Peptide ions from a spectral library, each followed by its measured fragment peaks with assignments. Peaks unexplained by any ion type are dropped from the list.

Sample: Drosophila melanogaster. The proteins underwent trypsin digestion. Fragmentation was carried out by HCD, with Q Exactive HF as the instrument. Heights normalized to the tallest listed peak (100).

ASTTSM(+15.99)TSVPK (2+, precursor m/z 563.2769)
  244.166|100% <y2>
  765.383|44% <y7>
  866.431|27% <y8>
  159.077|20% <b2>
  242.115|20% <b3-H2O>
  802.430|16% <y8-CH4SO>
  226.156|14% <y2-H2O>
  147.113|14% <y1>
  701.385|12% <y7-CH4SO>
  131.082|12% <a2>
  129.103|11% <y1-H2O>
  967.479|11% <y9>
  678.352|11% <y6>
  531.316|10% <y5>
  175.108|10% <internal TT-CO>
  185.093|10% <internal TT-H2O>
  203.103|7% <internal TT>
  84.082|7% <Imm-K-NH3>
  130.087|6% <y1-NH3>
  343.163|6% <b4-H2O>
  189.088|5% <internal ST>
  903.481|5% <y9-CH4SO>
  171.077|5% <internal ST-H2O>
Confidence: very high, 99%

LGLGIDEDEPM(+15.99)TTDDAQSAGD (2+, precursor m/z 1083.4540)
  942.441|100% <b9>
  191.066|68% <y2>
  677.246|65% <internal PM(+15.99)TTDD>
  1224.479|51% <y12>
  341.219|49% <b4>
  813.409|47% <b8>
  924.428|47% <b9-H2O>
  426.310|43% <a5>
  1186.531|41% <b11>
  349.136|40% <y4>
  159.077|33% <internal SA>
  454.304|29% <b5>
  216.099|26% <internal QS>
  698.371|25% <b7>
  562.219|25% <internal PM(+15.99)TTD>
  477.195|24% <y5>
  1618.667|24% <b15>
  1160.468|24% <y12-CH4SO>
  569.334|21% <b6>
  1287.571|20% <b12>
  198.087|17% <internal QS-H2O>
  332.112|15% <internal TDD>
Confidence: high, 95%

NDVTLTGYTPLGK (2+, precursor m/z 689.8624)
  414.271|100% <y4>
  230.077|78% <b2>
  1050.579|65% <y10>
  836.447|63% <y8>
  661.363|55% <y6-NH3>
  735.405|48% <y7>
  949.540|45% <y9>
  329.146|44% <b3>
  430.193|23% <b4>
  515.322|20% <y5>
  678.384|17% <y6>
  412.182|17% <b4-H2O>
  202.082|16% <a2>
  931.532|15% <y9-H2O>
  1149.663|13% <y11>
  129.103|12% <y1-H2O>
  201.122|10% <internal VT>
  204.135|10% <y2>
Confidence: very high, 99%